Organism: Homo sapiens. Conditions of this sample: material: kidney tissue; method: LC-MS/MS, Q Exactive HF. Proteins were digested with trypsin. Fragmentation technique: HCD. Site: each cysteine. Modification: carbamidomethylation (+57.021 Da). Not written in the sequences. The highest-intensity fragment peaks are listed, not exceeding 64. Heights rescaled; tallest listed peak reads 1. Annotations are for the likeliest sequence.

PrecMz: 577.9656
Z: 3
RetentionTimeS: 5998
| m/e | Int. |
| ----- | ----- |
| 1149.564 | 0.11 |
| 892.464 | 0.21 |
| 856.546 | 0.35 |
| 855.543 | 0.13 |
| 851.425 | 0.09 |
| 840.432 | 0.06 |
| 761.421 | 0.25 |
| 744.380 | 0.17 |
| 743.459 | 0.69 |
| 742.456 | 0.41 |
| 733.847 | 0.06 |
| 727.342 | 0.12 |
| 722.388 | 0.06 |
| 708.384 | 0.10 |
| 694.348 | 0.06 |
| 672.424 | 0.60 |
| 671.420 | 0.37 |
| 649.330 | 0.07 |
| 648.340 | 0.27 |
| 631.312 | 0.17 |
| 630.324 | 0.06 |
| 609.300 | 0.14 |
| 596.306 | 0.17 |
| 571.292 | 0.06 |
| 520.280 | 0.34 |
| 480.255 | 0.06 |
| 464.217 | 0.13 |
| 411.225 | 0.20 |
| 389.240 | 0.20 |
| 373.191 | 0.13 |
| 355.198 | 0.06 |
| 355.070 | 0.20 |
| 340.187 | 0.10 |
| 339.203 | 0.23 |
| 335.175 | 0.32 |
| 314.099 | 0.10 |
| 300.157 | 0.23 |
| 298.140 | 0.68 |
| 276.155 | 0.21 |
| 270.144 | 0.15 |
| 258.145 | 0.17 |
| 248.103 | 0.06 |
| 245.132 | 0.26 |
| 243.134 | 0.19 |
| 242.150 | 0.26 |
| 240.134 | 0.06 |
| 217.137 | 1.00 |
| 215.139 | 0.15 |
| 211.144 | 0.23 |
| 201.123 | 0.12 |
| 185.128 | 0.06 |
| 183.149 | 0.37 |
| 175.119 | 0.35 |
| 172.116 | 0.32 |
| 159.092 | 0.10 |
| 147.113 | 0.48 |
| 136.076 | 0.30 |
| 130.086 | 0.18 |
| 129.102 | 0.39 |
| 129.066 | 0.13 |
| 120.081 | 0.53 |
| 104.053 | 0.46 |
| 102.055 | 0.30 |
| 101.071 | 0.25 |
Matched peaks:
147.113: y1
276.155: y2
389.240: y3
520.280: y4
648.340: y5
761.421: y6
892.464: y7
1149.564: y10
744.380: y13²⁺
245.132: b2
840.432: b8
129.102: y1-H2O
130.086: y1-NH3
258.145: y2-H2O
630.324: y5-H2O
631.312: y5-NH3
217.137: a2
339.203: int(PLQ)
373.191: int(MLQ)
596.306: int(PLQGAQ[+0.9840])
101.071: imm Q
102.055: imm E
104.053: imm M
Candidate: MLPLQGAQ[+0.9840]MLQMLEK
ID confidence: high
Not ruled out: MLPLQ[+0.9840]GAQMLQMLEK [very low]
Too few site-determining ions to place the modification firmly.
Elemental formula: C75H130N18O22S3
Calculated monoisotopic mass: 1730.8769 Da
Error: -1.1 ppm
From protein: Glycine N-acyltransferase (GLYAT, Q6IB77)
Residues: 2-16
Order taken from the database: M1-L2, P3-Q5, G6-Q8